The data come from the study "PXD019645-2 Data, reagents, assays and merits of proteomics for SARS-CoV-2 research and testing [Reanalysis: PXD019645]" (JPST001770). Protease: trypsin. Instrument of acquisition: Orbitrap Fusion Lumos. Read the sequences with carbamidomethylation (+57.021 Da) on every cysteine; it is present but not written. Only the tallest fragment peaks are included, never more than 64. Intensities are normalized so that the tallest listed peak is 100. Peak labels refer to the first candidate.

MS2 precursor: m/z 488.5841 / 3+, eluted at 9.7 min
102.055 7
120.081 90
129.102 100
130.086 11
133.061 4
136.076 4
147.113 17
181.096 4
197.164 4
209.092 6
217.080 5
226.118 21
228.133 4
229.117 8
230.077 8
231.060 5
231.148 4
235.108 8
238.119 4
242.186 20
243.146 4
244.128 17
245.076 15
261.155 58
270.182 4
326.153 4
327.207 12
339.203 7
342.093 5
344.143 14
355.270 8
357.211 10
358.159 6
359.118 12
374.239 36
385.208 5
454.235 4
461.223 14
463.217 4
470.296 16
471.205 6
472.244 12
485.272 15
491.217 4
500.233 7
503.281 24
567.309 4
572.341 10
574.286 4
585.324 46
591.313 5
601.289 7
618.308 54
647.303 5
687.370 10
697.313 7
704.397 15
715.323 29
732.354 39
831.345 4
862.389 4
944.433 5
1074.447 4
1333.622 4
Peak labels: 147.113 (y1+); 261.155 (y2+); 374.239 (y3+); 503.281 (y4+); 618.308 (y5+); 732.354 (y6+); 242.186 (b2+); 355.270 (b3+); 470.296 (b4+); 585.324 (b5+); 129.102 (y1-H2O+); 130.086 (y1-NH3+); 243.146 (y2-H2O+); 244.128 (y2-NH3+); 357.211 (y3-NH3+); 485.272 (y4-H2O+); 715.323 (y6-NH3+); 862.389 (y7-NH3+); 1333.622 (y11-NH3+); 567.309 (b5-H2O+); 944.433 (b8-NH3+); 217.080 (internal DE-CO); 228.133 (internal LN); 229.117 (internal ID); 230.077 (internal ND); 231.060 (internal DD); 245.076 (internal DE); 344.143 (internal IDD); 358.159 (internal DEL); 359.118 (internal NDE); 491.217 (internal IDDF); 102.055 (imm(E)); 120.081 (imm(F))
Likeliest peptide: LKIDDFNDELNK [99%]
Share of listed intensity explained: 76%; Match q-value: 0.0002; Neutral mass: 1462.730 Da; Residues whose order the peaks leave open: L1-K2